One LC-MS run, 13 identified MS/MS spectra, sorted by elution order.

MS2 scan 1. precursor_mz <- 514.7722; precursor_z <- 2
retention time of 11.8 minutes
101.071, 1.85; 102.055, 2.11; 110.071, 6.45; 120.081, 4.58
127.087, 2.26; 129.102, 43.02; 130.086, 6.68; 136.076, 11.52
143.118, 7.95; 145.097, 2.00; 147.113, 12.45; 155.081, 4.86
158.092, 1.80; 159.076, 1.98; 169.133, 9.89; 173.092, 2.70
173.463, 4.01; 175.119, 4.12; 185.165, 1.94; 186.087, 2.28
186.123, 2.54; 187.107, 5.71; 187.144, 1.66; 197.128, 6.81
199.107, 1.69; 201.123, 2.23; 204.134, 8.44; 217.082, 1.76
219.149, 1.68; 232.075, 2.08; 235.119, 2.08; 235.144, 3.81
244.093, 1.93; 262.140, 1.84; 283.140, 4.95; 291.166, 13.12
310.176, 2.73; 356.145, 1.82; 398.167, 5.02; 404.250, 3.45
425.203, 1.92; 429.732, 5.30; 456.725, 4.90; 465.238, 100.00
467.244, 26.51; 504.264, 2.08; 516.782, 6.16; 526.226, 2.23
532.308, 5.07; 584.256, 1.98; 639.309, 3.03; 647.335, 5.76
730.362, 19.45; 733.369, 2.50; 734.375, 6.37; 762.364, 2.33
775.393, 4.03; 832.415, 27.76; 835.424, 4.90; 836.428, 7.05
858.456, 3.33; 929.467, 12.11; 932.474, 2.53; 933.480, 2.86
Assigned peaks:
* 101.071 = immonium Q
* 127.087 = int PG-CO
* 129.102 = y1-H2O+
* 130.086 = y1-NH3+
* 147.113 = y1+
* 155.081 = int PG
* 158.092 = int GQ-CO
* 169.133 = a2+
* 186.087 = int GQ
* 186.123 = y2-H2O+
* 187.107 = y2-NH3+
* 197.128 = b2+
* 201.123 = int IS
* 204.134 = y2+
* 244.093 = int QD
* 283.140 = int PGQ
* 291.166 = y3+
* 398.167 = int PGQD
* 404.250 = y4+
* 456.725 = y9-NH3++
* 465.238 = y9++
* 526.226 = int PGQDQ
* 532.308 = y5+
* 639.309 = int PGQDQI
* 647.335 = y6+
* 775.393 = y7+
* 832.415 = y8+
* 929.467 = y9+
Match: VPGQDQISGK (99%)
Bonds covered: 9 of 9

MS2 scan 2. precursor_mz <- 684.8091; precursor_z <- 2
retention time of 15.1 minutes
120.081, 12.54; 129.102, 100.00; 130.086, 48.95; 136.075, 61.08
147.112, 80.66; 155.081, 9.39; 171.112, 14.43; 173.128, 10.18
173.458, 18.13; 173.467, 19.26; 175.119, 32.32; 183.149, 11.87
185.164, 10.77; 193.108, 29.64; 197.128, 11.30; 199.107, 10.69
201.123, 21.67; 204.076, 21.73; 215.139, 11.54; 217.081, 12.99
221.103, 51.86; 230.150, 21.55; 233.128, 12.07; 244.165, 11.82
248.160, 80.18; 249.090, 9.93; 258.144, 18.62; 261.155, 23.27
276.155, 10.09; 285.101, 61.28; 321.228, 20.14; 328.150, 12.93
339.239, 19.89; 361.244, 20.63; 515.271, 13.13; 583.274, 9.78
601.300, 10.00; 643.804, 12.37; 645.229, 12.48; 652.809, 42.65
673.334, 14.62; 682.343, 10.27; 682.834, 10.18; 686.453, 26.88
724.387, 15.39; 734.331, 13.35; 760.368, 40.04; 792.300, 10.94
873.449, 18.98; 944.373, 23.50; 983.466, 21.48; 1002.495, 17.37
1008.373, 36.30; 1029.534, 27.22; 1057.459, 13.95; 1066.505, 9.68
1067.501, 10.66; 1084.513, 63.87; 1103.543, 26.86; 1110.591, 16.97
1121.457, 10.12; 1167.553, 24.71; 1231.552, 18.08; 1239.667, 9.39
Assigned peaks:
* 120.081 = immonium F
* 129.102 = y1-H2O+
* 130.086 = y1-NH3+
* 147.112 = y1+
* 221.103 = b2-CH4SO+
* 230.150 = y2-H2O+
* 248.160 = y2+
* 285.101 = b2+
* 361.244 = y3+
* 645.229 = b6+
* 652.809 = precursor-CH4SO++
* 724.387 = y6+
* 792.300 = b7+
* 944.373 = b9-CH4SO+
* 983.466 = y9+
* 1008.373 = b9+
* 1057.459 = b10-CH4SO+
* 1066.505 = y10-H2O+
* 1067.501 = y10-H2O+ isotope
* 1084.513 = y10+
* 1121.457 = b10+
* 1167.553 = y11-CH4SO+
* 1231.552 = y11+
Match: HM[Oxidation]TGSDFSEITK (99%)
Bonds covered: 8 of 11
Further peaks fit a co-eluting peptide: KPLPHLVYGSEK, charge 2, m/z 684.39; its peaks: y2+ 276.155, b3+ 339.239, y5+ 583.274, y6+ 682.343, y9+ 1029.534, y11+ 1239.667

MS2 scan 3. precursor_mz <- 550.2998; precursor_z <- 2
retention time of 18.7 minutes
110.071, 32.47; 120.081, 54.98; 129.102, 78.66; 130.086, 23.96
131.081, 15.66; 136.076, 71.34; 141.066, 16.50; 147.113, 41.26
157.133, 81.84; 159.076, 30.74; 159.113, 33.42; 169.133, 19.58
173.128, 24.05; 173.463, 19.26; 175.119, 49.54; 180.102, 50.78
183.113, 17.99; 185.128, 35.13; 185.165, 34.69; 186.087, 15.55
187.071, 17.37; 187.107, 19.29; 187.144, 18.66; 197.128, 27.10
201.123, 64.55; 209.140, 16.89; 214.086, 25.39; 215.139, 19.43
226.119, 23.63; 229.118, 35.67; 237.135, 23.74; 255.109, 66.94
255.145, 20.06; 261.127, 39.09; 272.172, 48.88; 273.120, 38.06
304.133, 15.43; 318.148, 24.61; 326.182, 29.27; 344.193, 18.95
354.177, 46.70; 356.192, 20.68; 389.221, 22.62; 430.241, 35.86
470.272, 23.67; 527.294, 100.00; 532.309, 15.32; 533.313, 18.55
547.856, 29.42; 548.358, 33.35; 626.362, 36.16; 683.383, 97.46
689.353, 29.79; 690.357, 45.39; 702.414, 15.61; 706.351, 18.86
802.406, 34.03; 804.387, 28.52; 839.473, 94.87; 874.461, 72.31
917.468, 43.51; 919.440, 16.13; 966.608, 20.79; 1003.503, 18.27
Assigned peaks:
* 175.119 = y1+
* 197.128 = b2-CH4SO+
* 261.127 = b2+
* 318.148 = b3+
* 430.241 = y4+
* 626.362 = y6+
* 683.383 = y7+
* 839.473 = y9+
Match: IM[Oxidation]GVGPVPASR (99%)
Bonds covered: 6 of 10

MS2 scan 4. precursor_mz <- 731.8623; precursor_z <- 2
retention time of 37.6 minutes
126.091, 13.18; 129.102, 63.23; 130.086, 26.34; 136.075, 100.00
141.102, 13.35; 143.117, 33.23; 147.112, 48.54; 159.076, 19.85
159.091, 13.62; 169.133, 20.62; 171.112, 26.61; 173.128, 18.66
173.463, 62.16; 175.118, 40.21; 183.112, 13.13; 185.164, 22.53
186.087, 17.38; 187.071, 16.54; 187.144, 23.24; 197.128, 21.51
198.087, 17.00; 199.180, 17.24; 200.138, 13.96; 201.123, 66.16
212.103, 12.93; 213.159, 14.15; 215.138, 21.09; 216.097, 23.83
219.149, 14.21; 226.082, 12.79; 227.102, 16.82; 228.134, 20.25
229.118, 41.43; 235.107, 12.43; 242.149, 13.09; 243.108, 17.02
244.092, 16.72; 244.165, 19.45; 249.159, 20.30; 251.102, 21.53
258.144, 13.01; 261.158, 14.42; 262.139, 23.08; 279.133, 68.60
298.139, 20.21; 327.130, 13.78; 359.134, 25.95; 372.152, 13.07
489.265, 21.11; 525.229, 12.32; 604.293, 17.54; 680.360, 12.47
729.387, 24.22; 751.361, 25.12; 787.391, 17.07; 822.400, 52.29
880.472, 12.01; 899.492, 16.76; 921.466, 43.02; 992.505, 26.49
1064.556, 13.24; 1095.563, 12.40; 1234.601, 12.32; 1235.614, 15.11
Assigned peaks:
* 129.102 = y1-H2O+
* 130.086 = y1-NH3+
* 143.117 = a2+
* 147.112 = y1+
* 171.112 = b2+
* 200.138 = a3+
* 228.134 = b3+
* 243.108 = int AGN
* 262.139 = y2+
* 372.152 = int GNAE
* 489.265 = y4+
* 525.229 = b6-NH3+
* 604.293 = y5+
* 751.361 = y6+
* 822.400 = y7+
* 921.466 = y8+
Match: VAGNAEVAFDNIDK (98%)
Bonds covered: 9 of 13

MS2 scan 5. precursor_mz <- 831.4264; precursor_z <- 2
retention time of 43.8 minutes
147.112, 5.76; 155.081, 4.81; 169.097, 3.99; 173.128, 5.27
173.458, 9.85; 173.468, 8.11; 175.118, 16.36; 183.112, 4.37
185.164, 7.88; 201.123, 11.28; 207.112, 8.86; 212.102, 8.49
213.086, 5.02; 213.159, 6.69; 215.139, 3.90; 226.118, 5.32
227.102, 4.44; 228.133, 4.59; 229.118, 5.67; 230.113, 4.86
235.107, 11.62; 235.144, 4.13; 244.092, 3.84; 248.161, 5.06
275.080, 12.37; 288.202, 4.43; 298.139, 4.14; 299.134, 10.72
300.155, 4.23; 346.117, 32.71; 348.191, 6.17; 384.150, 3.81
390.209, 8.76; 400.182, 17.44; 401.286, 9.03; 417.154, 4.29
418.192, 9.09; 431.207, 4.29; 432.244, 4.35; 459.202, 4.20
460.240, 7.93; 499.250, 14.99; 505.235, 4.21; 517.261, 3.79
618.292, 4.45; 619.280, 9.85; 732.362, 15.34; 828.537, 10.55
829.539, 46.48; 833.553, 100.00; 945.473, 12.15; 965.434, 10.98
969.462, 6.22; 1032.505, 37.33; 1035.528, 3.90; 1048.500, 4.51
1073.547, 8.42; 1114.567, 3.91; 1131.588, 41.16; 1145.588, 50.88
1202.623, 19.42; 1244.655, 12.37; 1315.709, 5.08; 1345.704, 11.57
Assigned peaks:
* 175.118 = y1+
* 299.134 = b3-H2O+
* 390.209 = y3+
* 400.182 = b4-H2O+
* 418.192 = b4+
* 499.250 = b5-H2O+
* 505.235 = y4+
* 517.261 = b5+
* 619.280 = y5+
* 732.362 = y6+
* 945.473 = y8+
* 1032.505 = y9+
* 1145.588 = y10+
* 1244.655 = y11+
* 1345.704 = y12+
Match: TSQTVLSNVINDTNR (95%)
Bonds covered: 10 of 14

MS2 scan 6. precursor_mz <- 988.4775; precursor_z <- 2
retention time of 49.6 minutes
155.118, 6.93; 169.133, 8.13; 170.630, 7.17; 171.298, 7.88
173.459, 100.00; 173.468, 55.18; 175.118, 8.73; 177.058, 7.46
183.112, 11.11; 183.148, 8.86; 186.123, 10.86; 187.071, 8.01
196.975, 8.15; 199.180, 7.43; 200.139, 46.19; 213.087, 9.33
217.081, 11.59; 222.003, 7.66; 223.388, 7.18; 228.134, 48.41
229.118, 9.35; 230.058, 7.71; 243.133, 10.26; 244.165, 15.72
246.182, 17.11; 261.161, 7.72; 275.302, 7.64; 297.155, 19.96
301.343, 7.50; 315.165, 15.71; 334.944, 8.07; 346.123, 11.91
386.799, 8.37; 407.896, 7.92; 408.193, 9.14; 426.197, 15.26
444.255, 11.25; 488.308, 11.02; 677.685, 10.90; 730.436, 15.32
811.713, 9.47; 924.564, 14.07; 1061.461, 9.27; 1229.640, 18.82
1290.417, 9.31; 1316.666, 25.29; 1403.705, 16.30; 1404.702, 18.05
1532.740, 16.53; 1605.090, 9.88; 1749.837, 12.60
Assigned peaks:
* 200.139 = a2+
* 228.134 = b2+
* 246.182 = y2+
* 297.155 = b3-H2O+
* 315.165 = b3+
* 346.123 = int SEE
* 426.197 = b4-H2O+
* 488.308 = y4+
* 730.436 = y6+
* 1229.640 = y11+
* 1316.666 = y12+
* 1403.705 = y13+
* 1404.702 = y13+ isotope
* 1532.740 = y14+
Match: NLSEESSGNAQEIEEIVK (99%)
Bonds covered: 9 of 17

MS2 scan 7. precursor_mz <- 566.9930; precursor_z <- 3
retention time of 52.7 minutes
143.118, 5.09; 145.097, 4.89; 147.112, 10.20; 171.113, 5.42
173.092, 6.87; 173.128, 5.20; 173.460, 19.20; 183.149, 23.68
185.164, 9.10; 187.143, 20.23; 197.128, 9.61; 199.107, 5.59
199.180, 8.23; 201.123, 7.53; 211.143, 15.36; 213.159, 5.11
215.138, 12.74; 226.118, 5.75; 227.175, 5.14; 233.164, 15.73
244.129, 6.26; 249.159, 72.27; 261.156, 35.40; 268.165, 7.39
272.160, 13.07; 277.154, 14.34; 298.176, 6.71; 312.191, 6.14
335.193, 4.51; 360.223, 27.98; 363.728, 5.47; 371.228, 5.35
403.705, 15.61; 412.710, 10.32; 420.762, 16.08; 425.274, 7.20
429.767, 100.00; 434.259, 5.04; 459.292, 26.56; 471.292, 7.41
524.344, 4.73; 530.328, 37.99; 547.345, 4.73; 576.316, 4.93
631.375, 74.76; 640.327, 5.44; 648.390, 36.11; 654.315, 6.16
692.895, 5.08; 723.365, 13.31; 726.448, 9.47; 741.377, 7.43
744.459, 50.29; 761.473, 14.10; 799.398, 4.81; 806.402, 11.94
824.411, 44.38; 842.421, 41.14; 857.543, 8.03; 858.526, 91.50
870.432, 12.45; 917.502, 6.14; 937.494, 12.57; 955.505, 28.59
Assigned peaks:
* 143.118 = int AV-CO
* 145.097 = int TA-CO
* 147.112 = y1+
* 171.113 = int AV
* 173.092 = int TA
* 187.143 = int TI-CO
* 197.128 = b2+
* 199.107 = int PT
* 199.180 = int IL-CO
* 215.138 = int TI
* 227.175 = int IL
* 244.129 = y2-NH3+
* 261.156 = y2+
* 272.160 = int TAV
* 298.176 = b3+
* 360.223 = y3+
* 363.728 = y7-H2O++
* 371.228 = int TAVV
* 420.762 = y8-NH3++
* 459.292 = y4+
* 530.328 = y5+
* 631.375 = y6+
* 640.327 = b7+
* 723.365 = b8-H2O+
* 726.448 = y7-H2O+
* 741.377 = b8+
* 744.459 = y7+
* 824.411 = b9-H2O+
* 842.421 = b9+
* 857.543 = y8+
* 937.494 = b10-H2O+
* 955.505 = b10+
Match: VPTPTGSTTILTAVVNK (98%)
Bonds covered: 12 of 16
Further peaks fit a co-eluting peptide: LYPLTLVTSK, charge 2, m/z 567.84; its peaks: b2+ 277.154, y3+ 335.193, y4+ 434.259, y5+ 547.345, y6+ 648.390, y7+ 761.473, y8+ 858.526

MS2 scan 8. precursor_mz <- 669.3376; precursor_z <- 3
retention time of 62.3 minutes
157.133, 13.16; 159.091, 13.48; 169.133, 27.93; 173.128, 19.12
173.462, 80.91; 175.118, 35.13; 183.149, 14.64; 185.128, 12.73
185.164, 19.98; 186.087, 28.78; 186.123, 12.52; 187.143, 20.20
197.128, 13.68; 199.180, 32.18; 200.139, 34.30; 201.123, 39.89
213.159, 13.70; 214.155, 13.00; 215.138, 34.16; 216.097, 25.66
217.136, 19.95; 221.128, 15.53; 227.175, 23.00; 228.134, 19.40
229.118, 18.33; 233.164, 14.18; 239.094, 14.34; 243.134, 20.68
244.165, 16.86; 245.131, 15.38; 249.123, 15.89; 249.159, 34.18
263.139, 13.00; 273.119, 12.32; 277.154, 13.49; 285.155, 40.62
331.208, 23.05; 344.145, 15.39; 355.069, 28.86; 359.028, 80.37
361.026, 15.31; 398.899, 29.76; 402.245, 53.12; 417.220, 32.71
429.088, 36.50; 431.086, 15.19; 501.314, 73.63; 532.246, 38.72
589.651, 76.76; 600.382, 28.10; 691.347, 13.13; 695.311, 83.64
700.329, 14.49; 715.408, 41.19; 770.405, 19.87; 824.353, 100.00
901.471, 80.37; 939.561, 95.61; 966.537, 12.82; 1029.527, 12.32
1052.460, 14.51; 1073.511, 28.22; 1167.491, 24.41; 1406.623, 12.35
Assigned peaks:
* 175.118 = y1+
* 217.136 = a2+
* 228.134 = int VAG
* 245.131 = b2+
* 331.208 = y3+
* 344.145 = int EDV
* 402.245 = y4+
* 501.314 = y5+
* 600.382 = y6+
* 691.347 = b6+
* 715.408 = y7+
* 901.471 = y9+
* 1029.527 = y10+
* 1406.623 = b13+
Match: LMGEFLTNAQGEDVVAGVR (99%)
Bonds covered: 10 of 18

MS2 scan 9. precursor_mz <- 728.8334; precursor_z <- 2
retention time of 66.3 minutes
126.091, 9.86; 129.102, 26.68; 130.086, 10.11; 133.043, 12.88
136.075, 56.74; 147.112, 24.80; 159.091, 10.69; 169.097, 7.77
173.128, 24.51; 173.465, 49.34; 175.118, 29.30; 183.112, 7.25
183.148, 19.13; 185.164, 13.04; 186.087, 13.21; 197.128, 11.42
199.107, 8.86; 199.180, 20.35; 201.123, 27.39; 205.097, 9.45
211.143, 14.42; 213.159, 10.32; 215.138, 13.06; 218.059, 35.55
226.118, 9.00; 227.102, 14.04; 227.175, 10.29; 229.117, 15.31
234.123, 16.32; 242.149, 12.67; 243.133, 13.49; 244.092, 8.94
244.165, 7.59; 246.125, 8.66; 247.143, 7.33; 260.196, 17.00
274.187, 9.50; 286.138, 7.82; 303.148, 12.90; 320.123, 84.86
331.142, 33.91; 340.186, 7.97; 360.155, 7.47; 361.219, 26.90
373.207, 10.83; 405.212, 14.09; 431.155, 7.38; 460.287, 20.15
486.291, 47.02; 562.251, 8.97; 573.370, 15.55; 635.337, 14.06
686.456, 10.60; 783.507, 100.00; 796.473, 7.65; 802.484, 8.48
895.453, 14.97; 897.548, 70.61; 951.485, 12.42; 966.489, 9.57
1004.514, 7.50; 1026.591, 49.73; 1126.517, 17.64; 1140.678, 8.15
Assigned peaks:
* 129.102 = y1-H2O+
* 130.086 = y1-NH3+
* 133.043 = a1+
* 147.112 = y1+
* 218.059 = b2+
* 260.196 = y2+
* 303.148 = a3+
* 331.142 = b3+
* 486.291 = y4+
* 895.453 = y7+
* 966.489 = y8+
* 1126.517 = y9+
Match: C[Carbamidomethyl]GIC[Carbamidomethyl]AFFDPELK (99%)
Bonds covered: 7 of 11

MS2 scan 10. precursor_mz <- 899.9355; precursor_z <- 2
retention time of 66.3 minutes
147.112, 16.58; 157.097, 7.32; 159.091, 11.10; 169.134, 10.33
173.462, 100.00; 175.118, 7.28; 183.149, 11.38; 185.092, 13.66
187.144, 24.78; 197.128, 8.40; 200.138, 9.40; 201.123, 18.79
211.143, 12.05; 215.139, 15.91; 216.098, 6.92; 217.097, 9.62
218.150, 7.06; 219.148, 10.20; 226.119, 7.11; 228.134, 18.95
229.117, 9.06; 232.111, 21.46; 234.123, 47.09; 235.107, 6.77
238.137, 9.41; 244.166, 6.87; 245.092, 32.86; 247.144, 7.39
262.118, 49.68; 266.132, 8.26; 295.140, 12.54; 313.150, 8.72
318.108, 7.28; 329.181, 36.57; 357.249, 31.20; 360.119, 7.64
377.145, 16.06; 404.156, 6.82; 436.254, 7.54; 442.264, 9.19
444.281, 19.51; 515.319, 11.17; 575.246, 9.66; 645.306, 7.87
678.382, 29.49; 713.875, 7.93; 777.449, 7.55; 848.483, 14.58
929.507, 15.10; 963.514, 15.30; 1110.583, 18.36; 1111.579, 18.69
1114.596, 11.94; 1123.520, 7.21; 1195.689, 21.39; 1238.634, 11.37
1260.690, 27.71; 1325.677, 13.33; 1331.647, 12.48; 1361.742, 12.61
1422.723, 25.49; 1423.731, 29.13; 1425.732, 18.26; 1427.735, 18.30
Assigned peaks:
* 147.112 = y1+
* 234.123 = a2+
* 245.092 = b2-NH3+
* 262.118 = b2+
* 295.140 = int PSQ-H2O
* 313.150 = int PSQ
* 357.249 = y3+
* 360.119 = b3-NH3+
* 377.145 = b3+
* 444.281 = y4+
* 515.319 = y5+
* 575.246 = int PSQFD
* 678.382 = y6+
* 777.449 = y7+
* 848.483 = y8+
* 963.514 = y9+
* 1110.583 = y10+
* 1111.579 = y10+ isotope
* 1238.634 = y11+
* 1325.677 = y12+
* 1422.723 = y13+
* 1423.731 = y13+ isotope
Match: NFDPSQFDAVYASPLK (99%)
Bonds covered: 13 of 15

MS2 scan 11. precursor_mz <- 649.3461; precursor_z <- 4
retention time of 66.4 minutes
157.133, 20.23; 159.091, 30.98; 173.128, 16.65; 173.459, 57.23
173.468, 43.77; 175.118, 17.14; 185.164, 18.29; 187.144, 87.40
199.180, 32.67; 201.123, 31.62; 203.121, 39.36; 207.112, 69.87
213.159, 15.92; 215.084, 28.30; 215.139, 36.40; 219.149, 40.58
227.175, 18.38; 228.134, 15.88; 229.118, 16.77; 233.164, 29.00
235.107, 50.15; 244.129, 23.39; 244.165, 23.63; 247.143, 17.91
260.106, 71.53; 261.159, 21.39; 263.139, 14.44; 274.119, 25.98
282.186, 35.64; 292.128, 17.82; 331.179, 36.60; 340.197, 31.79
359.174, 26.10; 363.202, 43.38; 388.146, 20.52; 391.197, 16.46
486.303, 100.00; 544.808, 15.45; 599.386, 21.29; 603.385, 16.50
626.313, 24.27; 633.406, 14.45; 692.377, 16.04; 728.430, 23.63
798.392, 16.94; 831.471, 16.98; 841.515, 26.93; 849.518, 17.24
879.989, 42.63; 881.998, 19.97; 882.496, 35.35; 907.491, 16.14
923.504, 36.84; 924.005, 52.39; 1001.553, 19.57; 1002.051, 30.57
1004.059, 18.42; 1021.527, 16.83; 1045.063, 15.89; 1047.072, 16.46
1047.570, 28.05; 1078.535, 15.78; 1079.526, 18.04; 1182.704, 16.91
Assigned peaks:
* 244.129 = int SGV
* 260.106 = b3+
* 274.119 = int FSG-H2O
* 292.128 = int FSG
* 331.179 = a4+
* 340.197 = int PNK
* 359.174 = b4+
* 391.197 = int VFSG
* 486.303 = y4+
* 599.386 = y5+
* 728.430 = y6+
* 831.471 = y14++
* 841.515 = y7+
* 879.989 = y15++
* 923.504 = y16++
* 924.005 = y16++ isotope
* 1001.553 = y18++
* 1002.051 = y18++ isotope
* 1045.063 = y19++
* 1182.704 = y10+
Match: AGMVFSGVSPDNHLVEIIEIPNKK (98%)
Bonds covered: 12 of 23

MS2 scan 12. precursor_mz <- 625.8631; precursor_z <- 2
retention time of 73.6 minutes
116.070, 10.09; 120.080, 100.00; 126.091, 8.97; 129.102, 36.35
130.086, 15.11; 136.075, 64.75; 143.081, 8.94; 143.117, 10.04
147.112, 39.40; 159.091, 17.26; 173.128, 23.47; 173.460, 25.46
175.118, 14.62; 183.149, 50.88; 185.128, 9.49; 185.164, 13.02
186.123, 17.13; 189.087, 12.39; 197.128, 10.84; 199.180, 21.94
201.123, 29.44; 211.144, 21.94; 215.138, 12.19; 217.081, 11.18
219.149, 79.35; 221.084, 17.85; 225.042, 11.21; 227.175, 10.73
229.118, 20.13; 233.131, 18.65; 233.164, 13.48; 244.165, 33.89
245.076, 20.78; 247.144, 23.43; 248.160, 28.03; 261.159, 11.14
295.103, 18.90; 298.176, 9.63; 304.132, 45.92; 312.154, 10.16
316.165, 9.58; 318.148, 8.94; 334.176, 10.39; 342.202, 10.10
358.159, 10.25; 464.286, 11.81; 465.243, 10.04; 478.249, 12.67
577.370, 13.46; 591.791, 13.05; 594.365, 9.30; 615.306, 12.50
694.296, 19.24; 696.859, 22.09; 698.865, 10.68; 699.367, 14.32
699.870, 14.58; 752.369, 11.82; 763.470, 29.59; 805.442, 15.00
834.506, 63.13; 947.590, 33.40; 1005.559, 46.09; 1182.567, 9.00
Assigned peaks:
* 120.080 = immonium F
* 129.102 = a2+
* 130.086 = y1-NH3+
* 147.112 = y1+
* 304.132 = b3+
* 318.148 = int GM[Oxidation]I
* 464.286 = y4+
* 577.370 = y5+
* 763.470 = y7+
* 834.506 = y8+
* 947.590 = y9+
Match: VGM[Oxidation]IASVLGFLK (99%)
Bonds covered: 6 of 11

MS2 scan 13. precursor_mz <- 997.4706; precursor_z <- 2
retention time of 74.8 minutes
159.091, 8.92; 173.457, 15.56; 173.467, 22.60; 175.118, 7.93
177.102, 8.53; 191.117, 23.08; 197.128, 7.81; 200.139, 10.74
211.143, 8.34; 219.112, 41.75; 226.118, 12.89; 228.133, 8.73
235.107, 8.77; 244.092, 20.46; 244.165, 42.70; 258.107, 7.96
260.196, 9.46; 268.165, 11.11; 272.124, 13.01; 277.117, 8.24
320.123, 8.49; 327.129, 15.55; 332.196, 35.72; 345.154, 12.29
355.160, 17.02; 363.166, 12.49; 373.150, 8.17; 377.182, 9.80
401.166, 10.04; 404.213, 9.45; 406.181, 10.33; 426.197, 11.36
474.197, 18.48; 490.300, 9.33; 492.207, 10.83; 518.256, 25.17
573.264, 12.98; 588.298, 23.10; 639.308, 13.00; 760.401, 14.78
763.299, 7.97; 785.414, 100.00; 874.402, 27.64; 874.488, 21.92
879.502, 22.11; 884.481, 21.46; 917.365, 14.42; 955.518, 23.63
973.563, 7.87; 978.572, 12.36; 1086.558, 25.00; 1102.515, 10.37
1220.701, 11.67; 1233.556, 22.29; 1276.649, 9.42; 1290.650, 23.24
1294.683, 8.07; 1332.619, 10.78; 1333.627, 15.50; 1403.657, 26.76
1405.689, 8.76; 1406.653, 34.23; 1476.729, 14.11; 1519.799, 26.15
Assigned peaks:
* 159.091 = immonium W
* 175.118 = y1+
* 258.107 = b3+
* 474.197 = b5-H2O+
* 492.207 = b5+
* 573.264 = b6-H2O+
* 874.402 = y7+
* 1102.515 = y9+
* 1233.556 = y10+
* 1332.619 = y11+
* 1333.627 = y11+ isotope
* 1403.657 = b13+
Match: GAEFSVAVMEVPWEEASR (90%)
Bonds covered: 8 of 17

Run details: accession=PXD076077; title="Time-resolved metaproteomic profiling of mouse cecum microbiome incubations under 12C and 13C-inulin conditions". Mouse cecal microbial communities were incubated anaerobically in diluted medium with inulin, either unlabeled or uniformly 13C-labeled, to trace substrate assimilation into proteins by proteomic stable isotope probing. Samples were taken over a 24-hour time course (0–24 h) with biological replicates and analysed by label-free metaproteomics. Proteolytic enzyme: trypsin. Setup: Orbitrap Fusion, HCD.